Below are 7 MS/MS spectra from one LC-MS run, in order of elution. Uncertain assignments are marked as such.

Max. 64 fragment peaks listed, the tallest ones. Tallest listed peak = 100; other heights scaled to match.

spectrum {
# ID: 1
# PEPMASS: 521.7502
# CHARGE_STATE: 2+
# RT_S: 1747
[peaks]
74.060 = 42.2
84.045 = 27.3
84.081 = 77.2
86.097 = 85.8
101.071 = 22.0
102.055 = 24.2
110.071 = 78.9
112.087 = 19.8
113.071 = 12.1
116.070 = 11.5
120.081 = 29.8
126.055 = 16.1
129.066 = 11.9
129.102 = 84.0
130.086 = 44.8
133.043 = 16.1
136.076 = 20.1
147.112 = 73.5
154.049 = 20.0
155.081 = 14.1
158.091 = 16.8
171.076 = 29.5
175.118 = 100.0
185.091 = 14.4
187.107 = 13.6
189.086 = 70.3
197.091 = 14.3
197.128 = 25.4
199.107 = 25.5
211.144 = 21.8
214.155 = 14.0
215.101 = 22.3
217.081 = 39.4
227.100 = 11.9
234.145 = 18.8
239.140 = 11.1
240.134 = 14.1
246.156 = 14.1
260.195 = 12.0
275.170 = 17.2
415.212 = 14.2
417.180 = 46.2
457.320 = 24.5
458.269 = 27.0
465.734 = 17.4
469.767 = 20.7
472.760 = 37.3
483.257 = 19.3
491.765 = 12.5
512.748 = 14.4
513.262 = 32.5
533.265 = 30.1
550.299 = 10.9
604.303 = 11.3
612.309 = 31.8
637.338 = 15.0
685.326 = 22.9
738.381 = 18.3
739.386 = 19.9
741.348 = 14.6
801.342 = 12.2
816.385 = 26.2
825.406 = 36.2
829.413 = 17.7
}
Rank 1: SESTSFQGAK picked at isotope +1
P(correct): 0.99
Competing matches: nothing close
Modified residues: none
Calculated mass: 1040.4775 Da
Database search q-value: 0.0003
Taxon: Mus musculus
Annotation:
- T immonium, 74.060
- E-H2O immonium, 84.045
- K-NH3 immonium, 84.081
- Q immonium, 101.071
- E immonium, 102.055
- F immonium, 120.081
- y1-H2O, 129.102
- y1-NH3, 130.086
- y1, 147.112
- a2, 189.086
- b2, 217.081
- y3, 275.170
- y5-NH3, 533.265
- y5, 550.299
- y7, 738.381
- y7 13C, 739.386
- y8, 825.406

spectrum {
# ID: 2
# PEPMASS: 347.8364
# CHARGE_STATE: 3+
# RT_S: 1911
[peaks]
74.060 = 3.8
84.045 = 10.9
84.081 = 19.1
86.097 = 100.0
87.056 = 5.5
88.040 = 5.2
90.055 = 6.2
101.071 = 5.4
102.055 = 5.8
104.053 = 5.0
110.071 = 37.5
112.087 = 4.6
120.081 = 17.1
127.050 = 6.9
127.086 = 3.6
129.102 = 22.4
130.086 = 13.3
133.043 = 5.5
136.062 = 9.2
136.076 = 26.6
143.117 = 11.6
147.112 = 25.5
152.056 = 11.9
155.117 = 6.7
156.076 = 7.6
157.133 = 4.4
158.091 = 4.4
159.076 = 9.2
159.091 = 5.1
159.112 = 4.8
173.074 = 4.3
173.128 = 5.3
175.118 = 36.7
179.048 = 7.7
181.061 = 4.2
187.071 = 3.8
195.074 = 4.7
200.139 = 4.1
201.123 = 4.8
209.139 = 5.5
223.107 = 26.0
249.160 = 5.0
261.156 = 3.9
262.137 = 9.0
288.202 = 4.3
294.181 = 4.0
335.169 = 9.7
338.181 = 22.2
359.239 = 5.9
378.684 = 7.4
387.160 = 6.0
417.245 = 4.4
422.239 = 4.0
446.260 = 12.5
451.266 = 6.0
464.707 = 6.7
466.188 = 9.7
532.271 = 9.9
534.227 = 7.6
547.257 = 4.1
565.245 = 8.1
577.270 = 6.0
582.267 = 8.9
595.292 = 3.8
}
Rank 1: LGDSHDLQ(+0.98)R
P(correct): 0.90
Competing matches: nothing close
Modified residues: deamidation on Q8
Calculated mass: 1040.4887 Da
Error: -1.3 ppm
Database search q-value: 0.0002
Taxon: Mus musculus
Annotation:
- L/I immonium, 86.097
- D immonium, 88.040
- H immonium, 110.071
- R-NH3 immonium, 112.087
- a2, 143.117
- y1-NH3, 158.091
- y1, 175.118
- y5²⁺, 335.169
- y6²⁺, 378.684
- y3, 417.245
- y8²⁺, 464.707
- y4, 532.271

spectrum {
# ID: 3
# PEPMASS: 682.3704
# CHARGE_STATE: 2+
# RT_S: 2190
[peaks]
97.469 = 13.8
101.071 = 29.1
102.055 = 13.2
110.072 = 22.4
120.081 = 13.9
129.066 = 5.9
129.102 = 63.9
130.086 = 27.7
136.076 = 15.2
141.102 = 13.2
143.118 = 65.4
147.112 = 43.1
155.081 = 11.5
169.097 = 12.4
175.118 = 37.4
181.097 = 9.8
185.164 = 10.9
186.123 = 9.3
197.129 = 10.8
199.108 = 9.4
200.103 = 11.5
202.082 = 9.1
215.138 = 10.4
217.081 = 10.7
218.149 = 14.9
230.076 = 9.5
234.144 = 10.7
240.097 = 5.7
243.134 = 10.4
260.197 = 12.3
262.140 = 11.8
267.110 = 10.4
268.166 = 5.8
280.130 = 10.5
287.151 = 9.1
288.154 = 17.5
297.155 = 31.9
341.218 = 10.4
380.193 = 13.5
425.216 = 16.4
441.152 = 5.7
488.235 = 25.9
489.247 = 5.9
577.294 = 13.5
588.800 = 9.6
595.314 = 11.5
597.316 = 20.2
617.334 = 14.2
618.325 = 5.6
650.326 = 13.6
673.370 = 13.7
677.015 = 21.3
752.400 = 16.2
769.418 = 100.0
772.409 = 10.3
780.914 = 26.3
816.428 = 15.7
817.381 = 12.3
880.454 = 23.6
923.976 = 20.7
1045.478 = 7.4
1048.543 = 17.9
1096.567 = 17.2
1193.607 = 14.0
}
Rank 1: (+57.02)-LPAQQPGPQTAAK
P(correct): 0.40
Competing matches: nothing close
Annotation:
- Q immonium, 101.071
- y1-H2O, 129.102
- y1-NH3, 130.086
- a1, 143.118
- y1, 147.112
- y2, 218.149
- b2, 268.166
- internal PAQ, 297.155
- internal QPGP, 380.193
- internal PAQQ, 425.216
- y12-NH3²⁺, 588.800
- b5, 595.314
- y12²⁺, 597.316
- precursor-H2O²⁺, 673.370
- y8-NH3, 752.400
- y8, 769.418
- y9-NH3, 880.454
- y11, 1096.567

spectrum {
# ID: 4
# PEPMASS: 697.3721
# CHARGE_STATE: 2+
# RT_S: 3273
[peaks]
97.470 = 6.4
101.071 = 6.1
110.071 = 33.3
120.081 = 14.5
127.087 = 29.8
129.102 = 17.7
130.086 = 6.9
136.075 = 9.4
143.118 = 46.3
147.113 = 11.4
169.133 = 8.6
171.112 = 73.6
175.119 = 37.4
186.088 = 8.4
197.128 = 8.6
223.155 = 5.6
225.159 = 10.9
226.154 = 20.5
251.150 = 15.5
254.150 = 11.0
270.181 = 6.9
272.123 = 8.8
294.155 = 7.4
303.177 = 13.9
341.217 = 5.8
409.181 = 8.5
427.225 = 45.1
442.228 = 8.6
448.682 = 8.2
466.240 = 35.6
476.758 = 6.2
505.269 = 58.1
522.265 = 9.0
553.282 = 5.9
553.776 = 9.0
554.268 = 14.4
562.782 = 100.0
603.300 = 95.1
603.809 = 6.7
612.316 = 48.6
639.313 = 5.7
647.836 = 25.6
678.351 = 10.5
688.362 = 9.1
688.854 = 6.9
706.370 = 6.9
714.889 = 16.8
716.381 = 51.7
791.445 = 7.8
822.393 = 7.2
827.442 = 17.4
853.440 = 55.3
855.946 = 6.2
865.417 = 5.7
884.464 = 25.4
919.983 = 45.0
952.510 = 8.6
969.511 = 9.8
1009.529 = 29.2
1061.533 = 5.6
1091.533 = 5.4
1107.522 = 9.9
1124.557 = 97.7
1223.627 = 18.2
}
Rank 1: VAVN(+0.98)GVHLHYQR
P(correct): 0.99
Competing matches: nothing close
Modified residues: deamidation on N4
Calculated mass: 1392.7262 Da
Error: +2.4 ppm
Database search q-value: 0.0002
Taxon: Mus musculus
Annotation:
- Q immonium, 101.071
- H immonium, 110.071
- Y immonium, 136.075
- a2, 143.118
- b2, 171.112
- y1, 175.119
- internal HL-CO, 223.155
- internal HL, 251.150
- b3, 270.181
- internal VN(+0.98)G, 272.123
- internal GVH, 294.155
- y2, 303.177
- internal N(+0.98)GVH, 409.181
- y6²⁺, 427.225
- b5, 442.228
- y3, 466.240
- y7²⁺, 476.758
- y8²⁺, 505.269
- y9-NH3²⁺, 554.268
- y9²⁺, 562.782
- y4, 603.300
- y10-NH3²⁺, 603.809
- y10²⁺, 612.316
- y11²⁺, 647.836
- b7, 678.351
- precursor-H2O²⁺, 688.362
- precursor-NH3²⁺, 688.854
- y5, 716.381
- b8, 791.445
- y6, 853.440
- y7, 952.510
- y8, 1009.529
- y9-NH3, 1107.522
- y9, 1124.557
- y10, 1223.627

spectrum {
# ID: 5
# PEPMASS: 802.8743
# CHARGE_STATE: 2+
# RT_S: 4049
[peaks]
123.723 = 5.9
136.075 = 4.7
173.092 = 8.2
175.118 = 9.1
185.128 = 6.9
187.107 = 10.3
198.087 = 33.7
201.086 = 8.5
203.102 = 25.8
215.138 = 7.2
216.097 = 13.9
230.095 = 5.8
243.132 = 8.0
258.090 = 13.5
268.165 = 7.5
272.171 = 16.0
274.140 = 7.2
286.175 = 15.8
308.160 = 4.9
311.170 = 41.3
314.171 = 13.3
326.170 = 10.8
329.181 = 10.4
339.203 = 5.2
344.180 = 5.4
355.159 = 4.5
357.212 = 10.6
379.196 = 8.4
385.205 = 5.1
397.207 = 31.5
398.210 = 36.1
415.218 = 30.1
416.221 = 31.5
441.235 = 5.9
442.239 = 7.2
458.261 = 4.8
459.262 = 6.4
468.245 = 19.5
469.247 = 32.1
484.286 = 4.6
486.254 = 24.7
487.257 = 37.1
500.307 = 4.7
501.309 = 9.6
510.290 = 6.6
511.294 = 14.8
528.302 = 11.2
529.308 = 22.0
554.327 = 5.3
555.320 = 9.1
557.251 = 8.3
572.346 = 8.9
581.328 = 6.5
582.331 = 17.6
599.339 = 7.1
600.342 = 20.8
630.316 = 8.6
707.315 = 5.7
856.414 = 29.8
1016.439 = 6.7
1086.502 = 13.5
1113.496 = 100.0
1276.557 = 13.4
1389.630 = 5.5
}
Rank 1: (+57.02)-ASLYPC(+57.02)PETPQER
P(correct): 0.60
Competing matches: nothing close
Annotation:
- Y immonium, 136.075
- y1, 175.118
- b2-H2O, 198.087
- b2, 216.097
- b3-H2O, 311.170
- b3, 329.181
- internal PQE, 355.159
- y9²⁺, 557.251
- y5, 630.316
- y7, 856.414
- y8, 1016.439
- y9, 1113.496
- y10, 1276.557
- y11, 1389.630

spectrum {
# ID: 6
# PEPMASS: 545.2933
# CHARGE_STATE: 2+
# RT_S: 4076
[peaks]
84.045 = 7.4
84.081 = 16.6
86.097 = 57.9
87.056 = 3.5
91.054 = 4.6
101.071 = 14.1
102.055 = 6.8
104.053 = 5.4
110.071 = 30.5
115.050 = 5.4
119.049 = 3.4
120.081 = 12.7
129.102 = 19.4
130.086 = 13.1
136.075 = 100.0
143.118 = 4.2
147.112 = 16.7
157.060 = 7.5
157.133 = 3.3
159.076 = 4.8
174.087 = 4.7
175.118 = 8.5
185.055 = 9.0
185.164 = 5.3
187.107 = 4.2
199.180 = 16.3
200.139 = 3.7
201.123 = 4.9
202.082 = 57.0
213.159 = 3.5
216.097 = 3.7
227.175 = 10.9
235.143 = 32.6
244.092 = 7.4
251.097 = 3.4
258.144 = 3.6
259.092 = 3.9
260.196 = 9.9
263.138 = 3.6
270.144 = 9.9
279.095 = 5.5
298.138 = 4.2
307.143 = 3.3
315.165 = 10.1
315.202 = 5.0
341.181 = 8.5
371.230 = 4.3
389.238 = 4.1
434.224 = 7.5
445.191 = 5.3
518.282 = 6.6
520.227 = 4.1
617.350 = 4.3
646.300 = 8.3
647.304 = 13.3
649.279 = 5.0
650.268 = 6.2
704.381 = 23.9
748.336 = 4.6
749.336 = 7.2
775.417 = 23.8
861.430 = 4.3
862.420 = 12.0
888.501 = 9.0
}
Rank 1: SNLASVEELK
P(correct): 0.99
Competing matches: nothing close
Modified residues: none
Calculated mass: 1088.5714 Da
Error: +0.6 ppm
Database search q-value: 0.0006
Taxon: Mus musculus
Specificity: one end was not made by the enzyme
Annotation:
- E-H2O immonium, 84.045
- K-NH3 immonium, 84.081
- L/I immonium, 86.097
- N immonium, 87.056
- E immonium, 102.055
- y1-H2O, 129.102
- y1-NH3, 130.086
- y1, 147.112
- a2, 174.087
- b2-NH3, 185.055
- b2, 202.082
- internal ASV, 258.144
- y2, 260.196
- b3-NH3, 298.138
- b3, 315.165
- y3-H2O, 371.230
- y3, 389.238
- internal SVEE, 445.191
- y4, 518.282
- y5, 617.350
- y6, 704.381
- y7, 775.417
- y8, 888.501

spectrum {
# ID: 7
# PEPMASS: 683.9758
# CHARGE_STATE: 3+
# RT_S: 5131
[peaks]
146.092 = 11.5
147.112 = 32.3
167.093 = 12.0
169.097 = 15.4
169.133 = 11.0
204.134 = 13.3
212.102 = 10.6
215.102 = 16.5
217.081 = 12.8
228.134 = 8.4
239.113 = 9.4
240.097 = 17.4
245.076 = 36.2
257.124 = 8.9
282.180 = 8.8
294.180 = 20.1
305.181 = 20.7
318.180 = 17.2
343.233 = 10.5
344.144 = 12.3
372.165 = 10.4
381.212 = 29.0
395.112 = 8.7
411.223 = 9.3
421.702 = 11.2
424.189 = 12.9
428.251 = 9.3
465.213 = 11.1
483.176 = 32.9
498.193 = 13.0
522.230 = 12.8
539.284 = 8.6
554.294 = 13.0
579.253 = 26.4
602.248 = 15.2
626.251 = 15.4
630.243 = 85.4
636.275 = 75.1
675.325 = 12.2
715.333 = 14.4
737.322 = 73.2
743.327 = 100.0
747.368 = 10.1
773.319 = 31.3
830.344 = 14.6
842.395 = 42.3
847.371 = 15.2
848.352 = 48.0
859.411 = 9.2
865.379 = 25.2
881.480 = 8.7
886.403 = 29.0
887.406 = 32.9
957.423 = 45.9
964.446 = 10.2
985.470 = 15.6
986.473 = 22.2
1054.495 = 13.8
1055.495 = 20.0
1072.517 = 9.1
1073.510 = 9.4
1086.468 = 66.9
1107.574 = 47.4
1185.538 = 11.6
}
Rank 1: H(+57.02)GC(+57.02)AFLVDEVQTGGGC(+57.02)TGK
P(correct): 0.40
Competing matches: (+57.02)-HGC(+57.02)AFLVDEVQTGGGC(+57.02)TGK (0.30)
Annotation under the best match:
- y1, 147.112
- a1, 167.093
- y2, 204.134
- internal VD, 215.102
- internal DE-CO, 217.081
- internal VQ, 228.134
- internal DE, 245.076
- y3, 305.181
- internal VDE, 344.144
- b6²⁺, 372.165
- b7²⁺, 421.702
- y9-H2O²⁺, 424.189
- y4, 465.213
- b4, 483.176
- y5, 522.230
- y6, 579.253
- a5, 602.248
- b5, 630.243
- y7, 636.275
- a6, 715.333
- y8, 737.322
- b6, 743.327
- b7, 842.395
- y9-H2O, 847.371
- y9-NH3, 848.352
- y9, 865.379
- b8, 957.423
- y10, 964.446
- b9, 1086.468
- b10, 1185.538

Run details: Organism: Mus musculus. Sample details: genotype: wild type. Digestion protease: trypsin. Instrument: Q Exactive Plus (fragmentation by HCD).